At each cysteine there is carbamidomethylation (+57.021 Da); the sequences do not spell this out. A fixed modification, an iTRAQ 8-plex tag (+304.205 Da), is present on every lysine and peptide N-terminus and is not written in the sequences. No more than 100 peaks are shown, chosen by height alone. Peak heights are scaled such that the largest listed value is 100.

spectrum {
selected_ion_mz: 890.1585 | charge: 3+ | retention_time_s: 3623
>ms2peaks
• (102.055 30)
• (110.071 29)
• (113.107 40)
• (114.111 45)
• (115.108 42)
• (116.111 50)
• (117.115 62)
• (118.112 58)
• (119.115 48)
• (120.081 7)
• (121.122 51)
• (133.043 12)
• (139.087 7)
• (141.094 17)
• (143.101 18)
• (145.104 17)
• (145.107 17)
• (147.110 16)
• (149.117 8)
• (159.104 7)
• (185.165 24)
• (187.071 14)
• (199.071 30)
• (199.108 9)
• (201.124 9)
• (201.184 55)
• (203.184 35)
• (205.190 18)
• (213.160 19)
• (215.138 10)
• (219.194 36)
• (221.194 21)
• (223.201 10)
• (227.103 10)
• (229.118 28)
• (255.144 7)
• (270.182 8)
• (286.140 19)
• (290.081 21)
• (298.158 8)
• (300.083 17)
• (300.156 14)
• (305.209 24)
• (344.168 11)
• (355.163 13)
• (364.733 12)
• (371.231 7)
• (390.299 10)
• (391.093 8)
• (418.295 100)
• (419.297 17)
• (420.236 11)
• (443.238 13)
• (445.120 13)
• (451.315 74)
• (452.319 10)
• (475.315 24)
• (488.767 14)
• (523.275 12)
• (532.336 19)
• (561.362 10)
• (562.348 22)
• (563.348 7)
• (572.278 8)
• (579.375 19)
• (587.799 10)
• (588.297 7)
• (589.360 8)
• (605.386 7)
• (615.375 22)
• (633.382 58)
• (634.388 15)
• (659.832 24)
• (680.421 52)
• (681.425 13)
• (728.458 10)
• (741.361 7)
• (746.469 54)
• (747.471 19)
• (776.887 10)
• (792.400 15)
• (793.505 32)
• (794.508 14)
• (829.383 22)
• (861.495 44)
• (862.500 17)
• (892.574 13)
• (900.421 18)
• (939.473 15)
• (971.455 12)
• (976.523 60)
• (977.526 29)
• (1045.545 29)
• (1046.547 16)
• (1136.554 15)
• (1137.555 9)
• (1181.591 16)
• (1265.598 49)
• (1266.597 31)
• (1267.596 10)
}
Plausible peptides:
- LGGTIDDCELVEGLVLTQK (prob. 0.99)
Modified residues: only the fixed ones
Chemical formula: C102[13C]14H198N28[15N]2O38S
Theoretical neutral mass: 2667.4614 Da
Precursor error: -2.9 ppm
Intensity explained: 62%
Cleavages seen: 14 of 18
Observed mass: 2667.454 Da
Peaks accounted for:
y1: 451.315
y2: 579.375
y3: 680.421
y4: 793.505
y5: 892.574
b1: 418.295
b2: 475.315
b3: 532.336
b4: 633.382
b5: 746.469
b6: 861.495
b7: 976.523
b8: 1136.554
b9: 1265.598
y2-H2O: 561.362
y2-NH3: 562.348
b4-H2O: 615.375
b5-H2O: 728.458
a1: 390.299
a4: 605.386
int(GLV): 270.182
int(VEG): 286.140
int(EGL): 300.156
int(DDC): 391.093
imm(E): 102.055
imm(C(cam)): 133.043
intact tag: 305.209
tag reporter: 113.107
tag reporter: 114.111
tag reporter: 115.108
tag reporter: 116.111
tag reporter: 117.115
tag reporter: 118.112
tag reporter: 119.115
tag reporter: 121.122
b1 isotope: 419.297
y1 isotope: 452.319
y2-NH3 isotope: 563.348
b4 isotope: 634.388
y3 isotope: 681.425
b5 isotope: 747.471
y4 isotope: 794.508
b6 isotope: 862.500
b7 isotope: 977.526
b8 isotope: 1137.555
b9 isotope: 1266.597
b9 2nd isotope: 1267.596
Apparently also in the isolation window: DSLGDFIEHYAQLGPSSPEQLAAGAEEGGGPR, 4+, precursor 890.69. Ions: y5 443.238, y6 572.278, b5 792.400, y9 829.383, y10 900.421, b6 939.473, y11 971.455, b8 1181.591

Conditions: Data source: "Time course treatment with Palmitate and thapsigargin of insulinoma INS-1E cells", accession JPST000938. Sample organism: Rattus rattus. Sample conditions: material: INS-1E insulinoma cells; strain: INS-1E. Enzyme: trypsin. The instrument was LTQ Orbitrap Velos, and the fragmentation method was HCD.